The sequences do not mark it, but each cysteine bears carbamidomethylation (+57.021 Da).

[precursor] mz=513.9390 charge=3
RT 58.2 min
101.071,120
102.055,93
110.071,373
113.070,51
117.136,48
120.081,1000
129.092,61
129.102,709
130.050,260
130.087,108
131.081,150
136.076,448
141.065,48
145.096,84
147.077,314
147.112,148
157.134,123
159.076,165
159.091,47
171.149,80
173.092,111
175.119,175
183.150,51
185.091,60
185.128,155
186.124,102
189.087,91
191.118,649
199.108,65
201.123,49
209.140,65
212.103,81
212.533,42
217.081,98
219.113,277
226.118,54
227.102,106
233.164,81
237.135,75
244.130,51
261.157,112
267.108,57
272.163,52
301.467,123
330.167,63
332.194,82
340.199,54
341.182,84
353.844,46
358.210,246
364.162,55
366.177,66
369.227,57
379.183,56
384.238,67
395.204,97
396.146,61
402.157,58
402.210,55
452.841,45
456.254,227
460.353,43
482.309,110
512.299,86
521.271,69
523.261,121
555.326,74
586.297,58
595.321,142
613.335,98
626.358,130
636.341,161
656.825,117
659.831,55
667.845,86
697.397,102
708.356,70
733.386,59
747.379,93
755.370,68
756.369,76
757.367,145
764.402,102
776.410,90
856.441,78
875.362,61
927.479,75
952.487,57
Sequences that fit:
- RINQTYQLQYGR (confidence 99%)
Mass error: -0.1 ppm
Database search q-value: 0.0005
Marked peaks: 101.071 is immonium Q; 136.076 is immonium Y; 175.119 is y_1; 384.238 is b_3; 395.204 is y_3; 512.299 is b_4; 523.261 is y_4; 595.321 is b_5-H2O; 613.335 is b_5; 636.341 is y_5; 747.379 is y_6-NH3; 764.402 is y_6; 776.410 is b_6; 927.479 is y_7
Probable co-eluting peptide: TAVCDIPPR (2+), giving 173.092 is b_2; 272.163 is b_3; 369.227 is y_3; 482.309 is y_4; 757.367 is y_6

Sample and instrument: This one is from Sus scrofa domesticus. The proteins were cleaved with trypsin. The measurements used Q Exactive HF as the mass spectrometer and HCD for fragmentation.